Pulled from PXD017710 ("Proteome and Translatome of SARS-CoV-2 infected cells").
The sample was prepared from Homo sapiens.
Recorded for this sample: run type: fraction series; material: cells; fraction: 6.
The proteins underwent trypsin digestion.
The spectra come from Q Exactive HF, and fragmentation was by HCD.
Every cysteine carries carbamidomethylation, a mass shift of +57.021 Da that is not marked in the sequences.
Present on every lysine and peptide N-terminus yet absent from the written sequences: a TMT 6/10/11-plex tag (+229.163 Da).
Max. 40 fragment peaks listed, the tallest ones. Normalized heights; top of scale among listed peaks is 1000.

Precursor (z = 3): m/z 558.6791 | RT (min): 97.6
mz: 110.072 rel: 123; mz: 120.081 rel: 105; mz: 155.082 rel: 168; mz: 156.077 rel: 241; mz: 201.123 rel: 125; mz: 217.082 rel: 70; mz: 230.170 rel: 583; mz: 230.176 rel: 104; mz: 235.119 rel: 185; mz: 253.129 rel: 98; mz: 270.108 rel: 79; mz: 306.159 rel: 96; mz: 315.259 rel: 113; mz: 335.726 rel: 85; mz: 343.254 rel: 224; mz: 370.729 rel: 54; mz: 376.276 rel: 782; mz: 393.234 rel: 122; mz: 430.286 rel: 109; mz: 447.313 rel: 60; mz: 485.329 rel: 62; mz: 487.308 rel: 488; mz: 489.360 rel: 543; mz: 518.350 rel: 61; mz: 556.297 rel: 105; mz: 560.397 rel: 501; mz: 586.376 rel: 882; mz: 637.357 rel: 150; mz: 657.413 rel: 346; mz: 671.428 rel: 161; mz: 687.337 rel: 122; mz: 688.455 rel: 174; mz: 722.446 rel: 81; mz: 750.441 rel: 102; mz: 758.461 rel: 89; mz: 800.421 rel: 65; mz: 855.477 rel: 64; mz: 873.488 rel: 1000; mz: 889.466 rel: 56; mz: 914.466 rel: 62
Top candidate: ISGVATDIQALK, 0.99
PTMs: only the fixed ones; Molecular formula: C69[13C]8H134N16[15N]2O22; Theoretical neutral mass: 1673.0129 Da; Precursor error: +1.5 ppm; Intensity explained: 71%; Bond coverage: 11 of 11; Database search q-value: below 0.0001; Source protein: Active breakpoint cluster region-related protein (ABR, Q12979); Location: 684-695; Species: Homo sapiens; Order taken from the database: none
Explained peaks: 376.276 [y1], 489.360 [y2], 560.397 [y3], 688.455 [y4], 343.254 [b1], 430.286 [b2], 487.308 [b3], 586.376 [b4], 657.413 [b5], 758.461 [b6], 873.488 [b7], 671.428 [y4-17], 855.477 [b7-18], 315.259 [a1], 217.082 [internal TD], 230.170 [whole tag]
Likely co-fragmented peptide: YYMLNIEAAK (3+, m/z 558.65): 447.313 [y2], 518.350 [y3], 556.297 [b2], 687.337 [b3], 800.421 [b4], 914.466 [b5]